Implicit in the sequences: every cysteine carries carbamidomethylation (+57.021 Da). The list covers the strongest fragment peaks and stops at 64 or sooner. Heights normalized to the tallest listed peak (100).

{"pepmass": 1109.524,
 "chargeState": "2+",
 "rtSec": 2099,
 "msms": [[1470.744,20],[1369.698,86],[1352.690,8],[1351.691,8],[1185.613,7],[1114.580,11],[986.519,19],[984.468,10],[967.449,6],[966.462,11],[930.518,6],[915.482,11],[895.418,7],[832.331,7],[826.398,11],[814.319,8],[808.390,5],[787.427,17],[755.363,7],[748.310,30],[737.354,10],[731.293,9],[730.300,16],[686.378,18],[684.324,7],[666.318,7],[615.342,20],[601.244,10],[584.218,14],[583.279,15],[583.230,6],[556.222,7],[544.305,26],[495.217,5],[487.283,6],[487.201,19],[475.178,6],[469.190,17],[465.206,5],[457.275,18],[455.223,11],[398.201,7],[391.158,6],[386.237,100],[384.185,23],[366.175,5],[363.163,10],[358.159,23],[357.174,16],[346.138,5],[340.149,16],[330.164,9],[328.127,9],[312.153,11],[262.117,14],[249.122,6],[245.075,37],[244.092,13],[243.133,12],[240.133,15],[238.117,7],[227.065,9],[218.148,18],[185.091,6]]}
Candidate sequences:
1) [Acetyl]-SDIENFTPSAQAQTAASAPAAK: 0.65
2) something unlisted: 0.35
Precursor neutral mass: 2217.033 Da
Ion assignments: y2 +AK at 218.148; y4 +PA at 386.237; y5 +A at 457.275; y6 +S at 544.305; y7 +A at 615.342; y8 +A at 686.378; y9 +T at 787.427; y10 +Q at 915.482; y11 +A at 986.519; y12 +Q at 1114.580; y13 +A at 1185.613; y15 +PS at 1369.698; y16 +T at 1470.744; b2 +[Acetyl]-SD at 245.075; b3 +I at 358.159; b4 +E at 487.201; b5 +N at 601.244; b6 +F at 748.310; y15-H2O at 1351.691; b2-H2O at 227.065; b3-H2O at 340.149; b4-H2O at 469.190; b5-H2O at 583.230; b5-NH3 at 584.218; b6-H2O at 730.300; b7-NH3 at 832.331; a3 at 330.164; int(PS) at 185.091; int(APA) at 240.133; int(IE) at 243.133; int(EN) at 244.092; int(FT) at 249.122; int(NF) at 262.117; int(IEN) at 357.174; int(NFT) at 363.163; int(PSAQ) at 384.185; int(ENF) at 391.158; int(PSAQA) at 455.223; int(PSAQAQ) at 583.279; y15-H2O isotope at 1352.690

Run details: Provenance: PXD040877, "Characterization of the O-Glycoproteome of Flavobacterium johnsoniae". Species: Flavobacterium johnsoniae UW101. The study characterises the O-glycoproteome of the gliding Bacteroidota bacterium Flavobacterium johnsoniae, identifying glycosylation sites and the major glycan structure. Cells were fractionated into membrane (cell envelope), soluble and culture fluid fractions. Each fraction was separated by SDS-PAGE into 12 bands and analysed. Recorded for this sample: strain: UW101; material: soluble fraction; extract: SDS-PAGE gel bands, trypsin digest. Proteins were cut into peptides with trypsin. Instrument for these spectra: Orbitrap Fusion Lumos.